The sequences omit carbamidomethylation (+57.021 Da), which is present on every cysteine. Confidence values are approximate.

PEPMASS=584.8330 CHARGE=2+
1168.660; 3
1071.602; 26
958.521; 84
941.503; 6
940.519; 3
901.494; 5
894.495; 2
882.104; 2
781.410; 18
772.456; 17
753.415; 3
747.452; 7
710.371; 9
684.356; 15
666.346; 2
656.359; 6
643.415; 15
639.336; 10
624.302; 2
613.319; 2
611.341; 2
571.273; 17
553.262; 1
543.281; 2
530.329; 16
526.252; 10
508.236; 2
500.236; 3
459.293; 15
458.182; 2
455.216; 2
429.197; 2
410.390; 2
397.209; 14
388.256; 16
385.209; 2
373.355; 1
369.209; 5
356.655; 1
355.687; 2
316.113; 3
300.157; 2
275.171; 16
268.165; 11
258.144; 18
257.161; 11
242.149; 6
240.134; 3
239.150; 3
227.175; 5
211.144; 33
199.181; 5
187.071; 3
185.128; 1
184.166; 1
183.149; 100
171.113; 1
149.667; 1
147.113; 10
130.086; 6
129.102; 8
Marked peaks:
y(1)-H2O 129.102
y(1)-NH3 130.086
y(1) 147.113
LG internal 171.113
a(2) 183.149
LA internal 185.128
GE internal 187.071
b(2) 211.144
IQ internal 242.149
y(2)-H2O 257.161
y(2)-NH3 258.144
b(3) 268.165
y(2) 275.171
LGE internal 300.157
GEE internal 316.113
ELAA internal 385.209
y(3) 388.256
b(4) 397.209
LGEE internal 429.197
y(4) 459.293
b(5)-H2O 508.236
b(5) 526.252
y(5) 530.329
a(6) 611.341
b(6) 639.336
y(6) 643.415
b(7) 710.371
a(8) 753.415
y(7) 772.456
b(8) 781.410
b(9) 894.495
y(8) 901.494
y(9)-H2O 940.519
y(9) 958.521
y(10) 1071.602
p 1168.660
Top hit: PLGEELAAIQK
Estimated probability: 99%
Mass error: +1.3 ppm
Explained intensity: 84%
Bond coverage: 10 of 10
From protein: Fanconi anemia group M protein (FANCM, Q8IYD8)
Residues: 292-302
Species: Homo sapiens
Measured neutral mass: 1167.651 Da

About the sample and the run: Species of origin: Homo sapiens. Ions fragmented via HCD.